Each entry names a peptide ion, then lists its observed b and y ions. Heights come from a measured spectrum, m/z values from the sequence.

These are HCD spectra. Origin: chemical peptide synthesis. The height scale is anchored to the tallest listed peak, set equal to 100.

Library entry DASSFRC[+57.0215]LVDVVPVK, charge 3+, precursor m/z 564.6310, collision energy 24
[147.11,2.0] <y1>
[187.07,24.0] <b2>
[274.10,5.0] <b3>
[343.23,15.0] <y3>
[378.24,3.0] <y7^2+>
[412.67,3.0] <b7^2+>
[442.30,5.0] <y4>
[469.21,8.0] <b8^2+>
[518.75,5.0] <b9^2+>
[541.37,8.0] <y5>
[576.26,3.0] <b10^2+>
[592.84,4.0] <y10^2+>
[625.80,1.0] <b11^2+>
[656.40,39.0] <y6>
[664.30,1.0] <b6>
[666.38,13.0] <y11^2+>
[709.89,28.0] <y12^2+>
[753.41,100.0] <y13^2+>
[755.47,13.0] <y7>
[788.93,1.0] <y14^2+>
[824.34,4.0] <b7>
[937.42,8.0] <b8>
[1036.49,1.0] <b9>

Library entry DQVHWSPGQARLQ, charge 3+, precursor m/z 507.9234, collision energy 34
[147.08,16.0] <y1>
[244.09,28.0] <b2>
[260.16,8.0] <y2>
[308.18,1.0] <y5^2+>
[343.16,4.0] <b3>
[377.17,2.0] <b6^2+>
[385.22,54.0] <y7^2+>
[416.26,17.0] <y3>
[425.70,2.0] <b7^2+>
[428.74,3.0] <y8^2+>
[454.21,6.0] <b8^2+>
[480.22,33.0] <b4>
[487.30,100.0] <y4>
[590.30,5.0] <y10^2+>
[615.36,61.0] <y5>
[631.80,5.0] <b11^2+>
[639.84,4.0] <y11^2+>
[666.30,22.0] <b5>
[672.38,91.0] <y6>
[688.35,2.0] <b12^2+>
[753.33,60.0] <b6>
[769.43,44.0] <y7>
[856.46,9.0] <y8>
[907.41,7.0] <b8>
[1042.54,8.0] <y9>

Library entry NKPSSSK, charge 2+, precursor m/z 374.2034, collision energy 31
[147.11,10.0] <y1>
[234.14,9.0] <y2>
[243.15,4.0] <b2>
[253.13,4.0] <y5^2+>
[317.18,4.0] <y6^2+>
[321.18,16.0] <y3>
[408.21,16.0] <y4>
[505.26,100.0] <y5>
[633.36,3.0] <y6>

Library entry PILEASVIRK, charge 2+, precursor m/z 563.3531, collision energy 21
[147.11,16.0] <y1>
[211.14,50.0] <b2>
[303.21,5.0] <y2>
[324.23,23.0] <b3>
[416.30,11.0] <y3>
[453.27,23.0] <b4>
[458.28,44.0] <y8^2+>
[490.30,39.0] <b9^2+>
[514.83,11.0] <y9^2+>
[524.31,17.0] <b5>
[602.40,33.0] <y5>
[611.34,4.0] <b6>
[673.44,39.0] <y6>
[802.48,44.0] <y7>
[915.56,100.0] <y8>
[979.59,6.0] <b9>
[1028.65,5.0] <y9>

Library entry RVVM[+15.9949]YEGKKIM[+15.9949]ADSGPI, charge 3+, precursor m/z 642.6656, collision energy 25
[229.15,90.0] <y2>
[251.64,2.0] <b4^2+>
[286.18,16.0] <y3>
[355.25,2.0] <b3>
[373.21,7.0] <y4>
[397.70,3.0] <b6^2+>
[488.24,1.0] <y5>
[502.28,6.0] <b4>
[554.30,4.0] <b9^2+>
[559.27,2.0] <y6>
[566.81,5.0] <y11^2+>
[610.84,5.0] <b10^2+>
[631.33,3.0] <y12^2+>
[665.34,5.0] <b5>
[684.36,6.0] <b11^2+>
[706.31,1.0] <y7>
[719.88,5.0] <b12^2+>
[777.39,21.0] <b13^2+>
[794.39,6.0] <b6>
[820.91,18.0] <b14^2+>
[835.91,2.0] <y15^2+>
[849.42,100.0] <b15^2+>
[851.41,2.0] <b7>
[979.50,1.0] <b8>
[1132.60,1.0] <y11>